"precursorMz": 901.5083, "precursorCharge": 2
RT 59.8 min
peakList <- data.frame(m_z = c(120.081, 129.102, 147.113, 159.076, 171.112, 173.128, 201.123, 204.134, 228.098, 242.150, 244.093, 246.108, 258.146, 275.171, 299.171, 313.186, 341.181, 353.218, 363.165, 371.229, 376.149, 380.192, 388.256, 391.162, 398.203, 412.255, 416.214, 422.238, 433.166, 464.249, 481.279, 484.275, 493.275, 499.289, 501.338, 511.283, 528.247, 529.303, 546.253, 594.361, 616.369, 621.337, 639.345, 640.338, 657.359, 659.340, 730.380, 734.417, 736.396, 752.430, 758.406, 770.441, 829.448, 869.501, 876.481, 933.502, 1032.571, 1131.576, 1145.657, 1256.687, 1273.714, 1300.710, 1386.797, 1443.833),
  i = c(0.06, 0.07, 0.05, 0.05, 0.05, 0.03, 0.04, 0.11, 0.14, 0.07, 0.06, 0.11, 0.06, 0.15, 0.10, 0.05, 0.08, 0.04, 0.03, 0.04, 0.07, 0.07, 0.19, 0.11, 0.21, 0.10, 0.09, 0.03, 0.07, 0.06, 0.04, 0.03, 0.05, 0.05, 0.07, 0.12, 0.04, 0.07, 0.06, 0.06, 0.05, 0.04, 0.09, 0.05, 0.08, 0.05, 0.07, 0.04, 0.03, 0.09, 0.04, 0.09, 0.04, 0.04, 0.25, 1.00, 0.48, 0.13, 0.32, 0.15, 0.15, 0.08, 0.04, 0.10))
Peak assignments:
147.113,y1+
204.134,y2+
275.171,y3+
388.256,y4+
501.338,y5+
616.369,y6+
876.481,y8+
933.502,y9+
1032.571,y10+
1145.657,y11+
1273.714,y12+
1386.797,y13+
159.076,b2+
246.108,b3+
416.214,b5+
529.303,b6+
657.359,b7+
770.441,b8+
869.501,b9+
129.102,y1-H2O+
258.146,y3-NH3+
371.229,y4-NH3+
1256.687,y12-NH3+
228.098,b3-H2O+
341.181,b4-H2O+
398.203,b5-H2O+
511.283,b6-H2O+
639.345,b7-H2O+
752.430,b8-H2O+
171.112,int LG
173.128,int SL-CO
201.123,int SL
242.150,int LQ
299.171,int GLQ
376.149,int PYD
412.255,int LGLQ
Peptide matches:
1) SASLGLQLVGPYDILAGK: 99%
Mods: none
Molecular formula: C82H136N20O25
Calculated monoisotopic mass: 1800.9985 Da
Share of listed intensity explained: 76%
Bonds covered: 14 of 17
Protein's organism: Homo sapiens
Order taken from the database: S1-A2, L4-G5, P11-Y12

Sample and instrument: Species: Homo sapiens. Fragmentation | HCD.